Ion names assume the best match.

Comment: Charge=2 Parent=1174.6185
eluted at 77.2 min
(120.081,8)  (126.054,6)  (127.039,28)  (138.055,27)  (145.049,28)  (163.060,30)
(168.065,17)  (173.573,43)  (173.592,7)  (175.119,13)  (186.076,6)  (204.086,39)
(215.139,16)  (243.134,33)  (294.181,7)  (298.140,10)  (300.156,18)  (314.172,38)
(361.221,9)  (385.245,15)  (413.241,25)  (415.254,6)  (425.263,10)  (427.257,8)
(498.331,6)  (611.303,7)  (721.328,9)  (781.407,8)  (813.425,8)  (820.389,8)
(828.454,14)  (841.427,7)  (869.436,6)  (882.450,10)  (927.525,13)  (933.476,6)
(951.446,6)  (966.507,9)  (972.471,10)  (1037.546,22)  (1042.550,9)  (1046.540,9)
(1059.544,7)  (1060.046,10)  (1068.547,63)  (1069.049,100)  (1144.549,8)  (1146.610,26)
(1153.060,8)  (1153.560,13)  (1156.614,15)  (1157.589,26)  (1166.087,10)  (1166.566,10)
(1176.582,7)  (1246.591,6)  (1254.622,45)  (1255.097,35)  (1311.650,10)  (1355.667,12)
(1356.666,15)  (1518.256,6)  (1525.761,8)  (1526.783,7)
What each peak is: {"1069.049": "y21²⁺+i", "1068.547": "y21²⁺", "1254.622": "y12", "1157.589": "y11", "300.156": "int EGL", "1356.666": "y13+i", "828.454": "y8", "927.525": "y9", "175.119": "y1", "1355.667": "y13", "1166.087": "p-NH3²⁺", "1060.046": "y21-NH3²⁺", "361.221": "y3", "1042.550": "y10", "1525.761": "y15", "611.303": "int PPVSTE", "294.181": "int PPV", "1059.544": "y21-H2O²⁺", "869.436": "y17-H2O²⁺"}
Proposed peptides:
  VLPPVSTEGLTPDDVPALADSVR, probability 90%
Modifications: none; Calculated monoisotopic mass: 2347.2271 Da; Explained intensity: 37%; Protein match: 1-acyl-sn-glycerol-3-phosphate acyltransferase alpha (Agpat1, O35083); Taxon: Mus musculus; Observed mass: 2347.222 Da; Stretches of unproven order: V1-L2, P3-E8, G9-L10, P16-D20, S21-V22

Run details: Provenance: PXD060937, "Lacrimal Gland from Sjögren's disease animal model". The specimen is from Mus musculus. Sample details: material: lacrimal gland; strain: BALB/c; health: healthy control; time: 38 weeks of age; extract: urea lysate, S-Trap tryptic digest. Protein cleavage by trypsin. Instrument: Orbitrap Fusion ETD, HCD.